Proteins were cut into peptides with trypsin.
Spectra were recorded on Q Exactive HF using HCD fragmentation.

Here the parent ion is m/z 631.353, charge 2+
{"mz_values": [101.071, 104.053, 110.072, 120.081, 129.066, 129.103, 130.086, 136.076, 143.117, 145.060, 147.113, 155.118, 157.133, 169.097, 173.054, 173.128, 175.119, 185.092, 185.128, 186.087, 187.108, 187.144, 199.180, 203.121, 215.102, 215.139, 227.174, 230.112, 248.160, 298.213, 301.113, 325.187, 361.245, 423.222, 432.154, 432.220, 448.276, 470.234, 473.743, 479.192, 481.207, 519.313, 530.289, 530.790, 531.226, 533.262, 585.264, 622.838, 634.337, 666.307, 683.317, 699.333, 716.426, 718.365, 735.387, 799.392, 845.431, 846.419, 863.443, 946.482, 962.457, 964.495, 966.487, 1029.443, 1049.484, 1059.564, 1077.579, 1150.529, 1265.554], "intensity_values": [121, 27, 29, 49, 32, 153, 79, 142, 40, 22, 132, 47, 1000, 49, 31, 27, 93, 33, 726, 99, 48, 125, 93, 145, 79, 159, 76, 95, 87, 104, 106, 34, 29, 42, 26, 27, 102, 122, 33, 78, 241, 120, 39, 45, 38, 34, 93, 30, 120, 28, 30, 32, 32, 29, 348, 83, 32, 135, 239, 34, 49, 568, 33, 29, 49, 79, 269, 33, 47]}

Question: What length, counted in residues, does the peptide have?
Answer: 12 amino acid residues.

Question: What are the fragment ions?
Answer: 147.113 is y1 +K | 248.160 is y2 +T | 361.245 is y3 +L | 448.276 is y4 +S | 519.313 is y5 +A | 634.337 is y6 +D | 735.387 is y7 +T | 863.443 is y8 +Q | 964.495 is y9 +T | 1077.579 is y10 +L | 185.128 is b2 +AI | 298.213 is b3 +L | 129.103 is y1-H2O | 130.086 is y1-NH3 | 718.365 is y7-NH3 | 845.431 is y8-H2O | 846.419 is y8-NH3 | 423.222 is y8-H2O++ | 946.482 is y9-H2O | 473.743 is y9-H2O++ | 1059.564 is y10-H2O | 530.289 is y10-H2O++ | 157.133 is a2 | 622.838 is precursor-NH3++ | 187.144 is int(LT-CO) | 199.180 is int(IL-CO) | 215.139 is int(LT) | 227.174 is int(IL) | 230.112 is int(TQ) | 101.071 is immonium Q | 530.790 is y10-H2O++ 13C

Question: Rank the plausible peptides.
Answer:
- AILTQTDASLTK, high